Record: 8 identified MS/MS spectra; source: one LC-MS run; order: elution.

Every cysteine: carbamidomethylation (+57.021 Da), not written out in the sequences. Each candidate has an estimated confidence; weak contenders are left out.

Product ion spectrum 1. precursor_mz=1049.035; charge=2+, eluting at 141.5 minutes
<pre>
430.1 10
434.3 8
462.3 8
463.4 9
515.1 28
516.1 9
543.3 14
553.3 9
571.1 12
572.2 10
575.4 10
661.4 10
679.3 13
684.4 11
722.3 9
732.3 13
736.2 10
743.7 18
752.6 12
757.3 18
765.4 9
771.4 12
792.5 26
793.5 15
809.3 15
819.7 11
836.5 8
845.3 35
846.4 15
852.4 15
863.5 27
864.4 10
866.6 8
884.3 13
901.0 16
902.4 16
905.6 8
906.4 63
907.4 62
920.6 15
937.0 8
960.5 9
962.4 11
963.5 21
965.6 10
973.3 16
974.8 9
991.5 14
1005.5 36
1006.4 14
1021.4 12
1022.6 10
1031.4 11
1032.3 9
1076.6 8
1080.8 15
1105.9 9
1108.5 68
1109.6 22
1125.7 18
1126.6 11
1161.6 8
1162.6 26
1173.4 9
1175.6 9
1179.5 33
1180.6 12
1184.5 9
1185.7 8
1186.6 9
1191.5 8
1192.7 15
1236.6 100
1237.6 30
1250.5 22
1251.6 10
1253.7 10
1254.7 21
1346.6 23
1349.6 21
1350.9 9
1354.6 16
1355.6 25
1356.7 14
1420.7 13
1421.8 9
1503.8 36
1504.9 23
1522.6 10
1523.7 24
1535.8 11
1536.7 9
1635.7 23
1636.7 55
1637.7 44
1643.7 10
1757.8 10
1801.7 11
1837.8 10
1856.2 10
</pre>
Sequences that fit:
1) SFNIPALTGAYGIIENSSSR, probability 0.99
Labelled peaks:
mz,ion
1236.6,y12-NH3
1005.5,y19 2+
1179.5,y11-NH3
1237.6,y12-NH3 isotope
792.5,y7
1635.7,y16
1125.7,y10
1354.6,y13
1192.7,b12
793.5,y7 isotope
679.3,y6
884.3,b9-NH3
1180.6,y11-NH3 isotope
1126.6,y10 isotope
962.4,y9
1253.7,y12
1643.7,b16-H2O
1175.6,b12-NH3
905.6,y8
434.3,a4
462.3,b4

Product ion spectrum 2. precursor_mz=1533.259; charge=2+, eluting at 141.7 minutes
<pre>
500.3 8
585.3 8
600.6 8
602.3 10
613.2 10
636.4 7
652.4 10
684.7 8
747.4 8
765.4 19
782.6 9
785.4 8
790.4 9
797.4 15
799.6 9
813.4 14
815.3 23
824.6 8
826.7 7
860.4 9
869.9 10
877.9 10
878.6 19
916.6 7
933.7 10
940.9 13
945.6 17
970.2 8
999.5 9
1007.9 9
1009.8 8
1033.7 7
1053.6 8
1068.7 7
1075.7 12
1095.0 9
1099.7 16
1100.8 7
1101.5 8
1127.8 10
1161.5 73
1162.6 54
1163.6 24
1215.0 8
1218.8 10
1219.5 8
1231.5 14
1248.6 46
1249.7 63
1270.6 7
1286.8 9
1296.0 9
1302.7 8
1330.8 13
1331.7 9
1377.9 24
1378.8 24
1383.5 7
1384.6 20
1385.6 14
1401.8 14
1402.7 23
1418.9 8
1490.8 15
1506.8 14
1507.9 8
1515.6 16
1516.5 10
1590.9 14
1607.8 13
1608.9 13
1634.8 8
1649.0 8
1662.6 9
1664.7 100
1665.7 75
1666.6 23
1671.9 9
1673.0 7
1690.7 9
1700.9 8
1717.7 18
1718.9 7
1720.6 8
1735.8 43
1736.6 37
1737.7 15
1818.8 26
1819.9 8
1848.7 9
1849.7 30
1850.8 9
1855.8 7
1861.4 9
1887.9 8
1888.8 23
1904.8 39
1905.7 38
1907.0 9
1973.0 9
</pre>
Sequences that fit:
1) AIAAGASAVMVGSMLAGTEESPGEIELYQGR, probability 0.90
Labelled peaks:
mz,ion
1664.7,y15
1665.7,y15 isotope
1161.5,y10
1162.6,y10 isotope
1248.6,y11
1735.8,y16
1904.8,b21
1905.7,b21 isotope
1736.6,y16 isotope
765.4,y6
878.6,y7
1717.7,y16-H2O
1506.8,y13
1231.5,y11-NH3
1607.8,y14
1330.8,b15
1608.9,y14 isotope
613.2,b8
1331.7,b15 isotope
999.5,b12
585.3,a8
1507.9,y13 isotope
1887.9,b21-NH3
747.4,y6-H2O
636.4,y5

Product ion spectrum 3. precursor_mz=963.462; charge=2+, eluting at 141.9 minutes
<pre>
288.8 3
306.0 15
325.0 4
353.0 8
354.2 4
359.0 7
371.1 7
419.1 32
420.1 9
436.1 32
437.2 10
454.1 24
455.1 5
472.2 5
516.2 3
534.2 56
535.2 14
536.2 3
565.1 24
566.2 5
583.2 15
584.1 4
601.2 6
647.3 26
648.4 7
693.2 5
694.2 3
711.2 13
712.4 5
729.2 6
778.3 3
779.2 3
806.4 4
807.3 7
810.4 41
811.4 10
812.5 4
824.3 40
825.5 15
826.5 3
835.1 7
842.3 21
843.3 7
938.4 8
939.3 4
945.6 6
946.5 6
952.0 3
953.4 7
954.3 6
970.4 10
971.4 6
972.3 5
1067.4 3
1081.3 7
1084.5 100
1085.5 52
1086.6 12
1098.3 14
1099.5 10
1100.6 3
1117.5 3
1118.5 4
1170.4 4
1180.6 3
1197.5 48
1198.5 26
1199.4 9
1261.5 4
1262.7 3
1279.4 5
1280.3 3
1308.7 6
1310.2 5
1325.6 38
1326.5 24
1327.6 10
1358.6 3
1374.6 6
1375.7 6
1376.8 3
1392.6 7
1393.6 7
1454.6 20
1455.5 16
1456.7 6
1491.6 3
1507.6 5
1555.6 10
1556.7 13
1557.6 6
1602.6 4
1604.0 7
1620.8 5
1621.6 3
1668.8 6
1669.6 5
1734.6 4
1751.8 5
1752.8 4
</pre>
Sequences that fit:
1) EQLTEQLNCYLDLMR, probability 0.99
Labelled peaks:
mz,ion
1084.5,y8
534.2,y4
1085.5,y8 isotope
1197.5,y9
810.4,y6
824.3,b7-H2O
1325.6,y10
419.1,y3
1198.5,y9 isotope
647.3,y5
454.1,b4-H2O
1326.5,y10 isotope
842.3,b7
1454.6,y11
1455.5,y11 isotope
583.2,b5-H2O
306.0,y2
825.5,b7-H2O isotope
535.2,y4 isotope
1098.3,b9-H2O
711.2,b6-H2O
970.4,y7
1099.5,b9-H2O isotope
811.4,y6 isotope
1555.6,y12
420.1,y3 isotope
938.4,b8-H2O
843.3,b7 isotope
648.4,y5 isotope
1392.6,b11
371.1,b3
953.4,y7-NH3
1393.6,b11 isotope
1374.6,b11-H2O
729.2,b6
1668.8,y13
601.2,b5
971.4,y7 isotope
472.2,b4
1669.6,y13 isotope
1751.8,b14
1279.4,b10
1507.6,b12
1734.6,b14-NH3
1261.5,b10-H2O
1602.6,b13-H2O
1752.8,b14 isotope
1262.7,b10-H2O isotope
778.3,y12 2+
1067.4,y8-NH3
516.2,y4-H2O
1180.6,y9-NH3
1280.3,b10 isotope

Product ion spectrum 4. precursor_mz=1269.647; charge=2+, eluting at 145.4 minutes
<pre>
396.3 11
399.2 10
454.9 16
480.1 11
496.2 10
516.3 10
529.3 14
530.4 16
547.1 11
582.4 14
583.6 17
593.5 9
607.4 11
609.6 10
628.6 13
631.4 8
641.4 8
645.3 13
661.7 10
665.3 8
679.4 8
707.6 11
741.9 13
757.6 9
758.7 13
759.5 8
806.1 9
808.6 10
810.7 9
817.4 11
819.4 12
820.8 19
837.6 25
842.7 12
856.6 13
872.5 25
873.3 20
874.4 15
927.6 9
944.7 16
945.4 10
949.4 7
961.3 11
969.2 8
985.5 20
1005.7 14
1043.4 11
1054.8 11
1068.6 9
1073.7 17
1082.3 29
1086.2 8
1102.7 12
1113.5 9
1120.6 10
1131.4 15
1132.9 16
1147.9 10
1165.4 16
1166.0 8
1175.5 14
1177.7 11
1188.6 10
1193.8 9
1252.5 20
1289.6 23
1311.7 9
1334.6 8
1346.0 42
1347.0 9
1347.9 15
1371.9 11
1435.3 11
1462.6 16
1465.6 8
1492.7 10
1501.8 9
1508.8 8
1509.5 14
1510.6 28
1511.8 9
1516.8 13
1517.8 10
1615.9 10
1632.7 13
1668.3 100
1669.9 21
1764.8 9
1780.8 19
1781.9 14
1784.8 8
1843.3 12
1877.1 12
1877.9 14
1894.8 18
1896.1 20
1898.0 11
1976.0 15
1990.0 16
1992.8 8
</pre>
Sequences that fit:
1) GNSGNTLDLGTYGTTTLDEVRQII, probability 0.99
Labelled peaks:
mz,ion
1346.0,y12
872.5,y7 or b9
985.5,y8
1894.8,y17
529.3,y4
1175.5,b12-H2O
628.6,y5
1347.0,y12 isotope
1068.6,y9-H2O
757.6,y6
1764.8,b18-NH3
1992.8,b20-NH3
1334.6,b14-NH3
1508.8,y13

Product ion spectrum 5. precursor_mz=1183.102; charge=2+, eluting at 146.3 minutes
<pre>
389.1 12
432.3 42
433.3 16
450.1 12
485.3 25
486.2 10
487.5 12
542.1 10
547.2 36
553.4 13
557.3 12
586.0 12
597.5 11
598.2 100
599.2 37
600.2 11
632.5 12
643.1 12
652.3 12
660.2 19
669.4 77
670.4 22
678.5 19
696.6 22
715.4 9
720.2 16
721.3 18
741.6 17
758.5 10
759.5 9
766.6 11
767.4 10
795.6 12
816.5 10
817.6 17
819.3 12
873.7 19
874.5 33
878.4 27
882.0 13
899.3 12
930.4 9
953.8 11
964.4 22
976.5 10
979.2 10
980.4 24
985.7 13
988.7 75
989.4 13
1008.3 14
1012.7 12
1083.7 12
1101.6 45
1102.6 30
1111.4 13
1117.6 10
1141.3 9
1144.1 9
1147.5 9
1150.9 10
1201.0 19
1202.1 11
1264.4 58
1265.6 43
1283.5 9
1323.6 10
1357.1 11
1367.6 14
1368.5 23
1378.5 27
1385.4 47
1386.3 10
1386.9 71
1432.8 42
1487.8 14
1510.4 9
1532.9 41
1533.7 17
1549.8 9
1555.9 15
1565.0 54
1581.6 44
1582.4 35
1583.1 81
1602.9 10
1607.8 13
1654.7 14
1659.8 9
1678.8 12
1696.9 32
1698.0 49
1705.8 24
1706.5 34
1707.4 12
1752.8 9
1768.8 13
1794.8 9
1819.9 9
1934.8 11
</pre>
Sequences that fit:
1) [Gln->pyro-Glu]-QVCNLADPVGQVIDGGVLDSGLR, probability 0.99
Labelled peaks:
mz,ion
598.2,b5
669.4,b6
988.7,y10
1264.4,b12
1385.4,y14
1101.6,y11
1581.6,y16
1265.6,b12 isotope
432.3,y4
599.2,b5 isotope
547.2,y5
1696.9,y17
1102.6,y11 isotope
485.3,b4
1705.8,b17
980.4,b9
670.4,b6 isotope
873.7,y9
660.2,y6
433.3,y4 isotope
652.3,b6-NH3
1678.8,y17-H2O
816.5,y8
486.2,b4 isotope
1386.3,y14 isotope
1549.8,b15
1147.5,b11-H2O

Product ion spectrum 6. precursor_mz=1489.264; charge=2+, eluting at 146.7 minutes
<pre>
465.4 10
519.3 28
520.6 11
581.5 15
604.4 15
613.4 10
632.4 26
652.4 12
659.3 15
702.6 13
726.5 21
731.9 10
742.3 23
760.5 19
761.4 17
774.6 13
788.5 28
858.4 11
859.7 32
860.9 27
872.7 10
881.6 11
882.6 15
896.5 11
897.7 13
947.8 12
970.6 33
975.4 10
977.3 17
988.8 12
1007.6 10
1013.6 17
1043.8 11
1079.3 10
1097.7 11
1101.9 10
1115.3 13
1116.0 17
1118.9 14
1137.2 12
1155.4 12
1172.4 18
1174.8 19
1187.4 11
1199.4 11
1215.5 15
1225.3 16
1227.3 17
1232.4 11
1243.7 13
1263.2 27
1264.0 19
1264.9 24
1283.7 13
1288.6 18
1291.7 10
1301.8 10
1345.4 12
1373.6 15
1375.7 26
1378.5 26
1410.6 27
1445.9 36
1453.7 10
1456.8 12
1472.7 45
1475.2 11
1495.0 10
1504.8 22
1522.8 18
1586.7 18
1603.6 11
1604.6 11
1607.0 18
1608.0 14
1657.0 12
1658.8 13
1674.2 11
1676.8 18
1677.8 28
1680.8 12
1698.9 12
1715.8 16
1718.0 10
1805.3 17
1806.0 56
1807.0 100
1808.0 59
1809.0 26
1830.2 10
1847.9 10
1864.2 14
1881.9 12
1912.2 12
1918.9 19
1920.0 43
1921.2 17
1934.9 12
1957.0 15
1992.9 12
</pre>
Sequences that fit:
1) AVAEGANM[Oxidation]PTTIEATELFQQAGVLFAPGK, probability 0.99
Labelled peaks:
mz,ion
1806.0,y17
970.6,y10-NH3
859.7,y9
788.5,y8
519.3,y5
632.4,y6
1375.7,y13
742.3,b8-H2O
1504.8,y14
760.5,b8
1918.9,y18
1676.8,y16
1172.4,b12
1715.8,b17
1283.7,b13-H2O
1698.9,b17-NH3
1456.8,b15-NH3
1097.7,y11-H2O
1301.8,b13
613.4,b7

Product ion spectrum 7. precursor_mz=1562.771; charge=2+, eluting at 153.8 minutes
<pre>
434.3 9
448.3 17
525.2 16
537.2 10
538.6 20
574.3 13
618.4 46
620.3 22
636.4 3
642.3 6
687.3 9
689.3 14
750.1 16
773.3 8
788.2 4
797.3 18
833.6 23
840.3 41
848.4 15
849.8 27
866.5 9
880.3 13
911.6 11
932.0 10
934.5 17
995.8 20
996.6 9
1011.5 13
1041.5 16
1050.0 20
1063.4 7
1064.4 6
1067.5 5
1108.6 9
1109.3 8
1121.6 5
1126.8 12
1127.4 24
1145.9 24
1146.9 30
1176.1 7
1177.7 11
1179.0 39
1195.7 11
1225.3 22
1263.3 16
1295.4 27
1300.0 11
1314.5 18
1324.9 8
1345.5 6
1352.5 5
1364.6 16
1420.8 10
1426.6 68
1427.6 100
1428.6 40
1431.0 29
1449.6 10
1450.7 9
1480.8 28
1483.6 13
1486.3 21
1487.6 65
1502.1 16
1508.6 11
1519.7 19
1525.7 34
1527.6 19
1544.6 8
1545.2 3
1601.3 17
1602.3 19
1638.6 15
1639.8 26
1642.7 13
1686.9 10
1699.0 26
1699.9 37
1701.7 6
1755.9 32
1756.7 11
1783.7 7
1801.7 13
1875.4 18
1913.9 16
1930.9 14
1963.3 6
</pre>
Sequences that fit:
1) [Gln->pyro-Glu]-QGVGLVVDPM[Oxidation]SLQYLVGGSVDYTEGLEGSR, probability 0.99
Labelled peaks:
mz,ion
1426.6,y14
618.4,y6
1525.7,y15
1755.9,b17
1699.0,b16
448.3,y4
848.4,y8 or b9
1011.5,y9
1195.7,b12
1756.7,b17 isotope
537.2,b6
1109.3,y10-NH3
1352.5,y13-NH3
636.4,b7

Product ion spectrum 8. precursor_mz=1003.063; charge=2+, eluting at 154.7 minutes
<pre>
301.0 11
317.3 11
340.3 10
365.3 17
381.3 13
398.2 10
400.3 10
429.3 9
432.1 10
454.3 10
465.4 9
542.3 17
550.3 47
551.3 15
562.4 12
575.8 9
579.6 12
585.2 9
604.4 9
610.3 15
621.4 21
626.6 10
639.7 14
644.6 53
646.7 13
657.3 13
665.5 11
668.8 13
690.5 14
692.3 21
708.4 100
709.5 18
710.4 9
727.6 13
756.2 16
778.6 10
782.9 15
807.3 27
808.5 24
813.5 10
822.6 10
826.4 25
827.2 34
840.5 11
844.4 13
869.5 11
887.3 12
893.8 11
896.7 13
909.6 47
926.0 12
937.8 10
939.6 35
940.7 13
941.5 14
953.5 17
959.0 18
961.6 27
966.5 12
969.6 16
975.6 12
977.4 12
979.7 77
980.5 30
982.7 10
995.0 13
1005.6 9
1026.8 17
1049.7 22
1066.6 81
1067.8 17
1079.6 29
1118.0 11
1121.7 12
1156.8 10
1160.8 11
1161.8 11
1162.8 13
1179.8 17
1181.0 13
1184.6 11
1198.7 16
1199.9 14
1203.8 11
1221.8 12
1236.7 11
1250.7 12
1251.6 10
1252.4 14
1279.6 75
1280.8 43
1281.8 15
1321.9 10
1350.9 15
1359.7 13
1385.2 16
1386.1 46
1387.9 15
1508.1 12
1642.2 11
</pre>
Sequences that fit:
1) LATLVSAVALSATVSANAM[Oxidation]AK, probability 0.99
Labelled peaks:
mz,ion
708.4,y7
1066.6,y11
979.7,y10
550.3,y5
939.6,b10
980.5,y10 isotope
1079.6,b12-H2O
807.3,y8
826.4,b9
808.5,b9-H2O
621.4,y6
709.5,y7 isotope
1179.8,y12
1067.8,y11 isotope
1026.8,b11
365.3,y3
1198.7,b13
551.3,y5 isotope
940.7,b10 isotope
381.3,b4-H2O
727.6,a8
1250.7,y13
1251.6,y13 isotope
585.2,b6

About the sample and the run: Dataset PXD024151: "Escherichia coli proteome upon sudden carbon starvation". The sample was prepared from Escherichia coli. Sample conditions: material: cells. Proteins were proteolysed with trypsin. Fragment spectra were generated by CID and measured on LTQ Orbitrap Elite. The fragment scans are low resolution (about ±0.5 m/z).